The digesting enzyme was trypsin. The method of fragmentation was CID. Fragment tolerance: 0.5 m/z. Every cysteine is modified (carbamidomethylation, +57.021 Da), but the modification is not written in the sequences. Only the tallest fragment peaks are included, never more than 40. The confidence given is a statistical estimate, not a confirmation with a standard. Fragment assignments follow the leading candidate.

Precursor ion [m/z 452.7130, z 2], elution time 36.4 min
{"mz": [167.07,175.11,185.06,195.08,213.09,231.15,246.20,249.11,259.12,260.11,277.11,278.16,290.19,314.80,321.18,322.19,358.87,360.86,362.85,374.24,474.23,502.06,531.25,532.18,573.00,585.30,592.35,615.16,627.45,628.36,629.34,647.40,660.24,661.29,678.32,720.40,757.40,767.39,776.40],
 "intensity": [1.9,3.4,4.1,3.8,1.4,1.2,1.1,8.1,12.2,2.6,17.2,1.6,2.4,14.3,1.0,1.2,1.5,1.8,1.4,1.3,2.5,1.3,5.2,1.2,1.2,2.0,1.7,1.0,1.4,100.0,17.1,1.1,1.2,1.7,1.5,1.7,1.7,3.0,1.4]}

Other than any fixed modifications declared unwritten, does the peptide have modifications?
Yes, the peptide has oxidation on M1.

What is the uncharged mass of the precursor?
Neutral mass: 903.411 Da; formula: (m/z − 1.00728) × 2.

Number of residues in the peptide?
8 amino acid residues.

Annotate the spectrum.
m/z 175.11: y1 +R
m/z 290.19: y2 +D
m/z 531.25: y5 +GAL
m/z 628.36: y6 +P
m/z 314.80: y6^2
m/z 277.11: b2 +M[Oxidation]E
m/z 259.12: b2-18
m/z 249.11: a2
m/z 532.18: y5 iso1
m/z 629.34: y6 iso1

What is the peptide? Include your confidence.
M[Oxidation]EPGALDR (prob. 0.99)

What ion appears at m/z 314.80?
m/z 314.80 is assigned as y6^2, that is, the last 6 residues (PGALDR), charge 2+.